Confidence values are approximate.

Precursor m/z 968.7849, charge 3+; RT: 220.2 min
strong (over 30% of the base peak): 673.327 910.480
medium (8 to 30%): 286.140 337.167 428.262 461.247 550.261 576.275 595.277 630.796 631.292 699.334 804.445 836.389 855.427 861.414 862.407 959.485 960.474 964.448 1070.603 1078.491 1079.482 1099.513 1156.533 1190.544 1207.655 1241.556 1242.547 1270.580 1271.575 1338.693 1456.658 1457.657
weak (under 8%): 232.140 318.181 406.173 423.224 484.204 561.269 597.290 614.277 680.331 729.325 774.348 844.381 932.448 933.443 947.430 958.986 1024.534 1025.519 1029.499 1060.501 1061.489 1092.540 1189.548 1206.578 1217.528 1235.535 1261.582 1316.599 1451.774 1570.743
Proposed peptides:
1) VFQDALGDC[Carbamidomethyl]QTVIWN[Deamidated]GPM[Oxidation]GVFEFEK 60%
2) VFQDALGDC[Carbamidomethyl]QTVIWNGPM[Oxidation]GVFEFEK selected as M+1 20%
Fragment ions (best match): [(423.22, "y3"), (699.33, "y5"), (855.43, "y7"), (1099.51, "y9"), (550.26, "y9(2+)"), (1156.53, "y10"), (1271.58, "y11"), (1457.66, "y12"), (729.33, "y12(2+)"), (1570.74, "y13"), (561.27, "b5"), (1235.54, "b11"), (1092.54, "y10-CH4SO"), (1078.49, "y18-H2O(2+)"), (1217.53, "b11-H2O"), (1316.60, "b12-H2O"), (286.14, "int. LGD")]

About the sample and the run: Digestion protease: trypsin. Instrument: Q Exactive (fragmentation by HCD).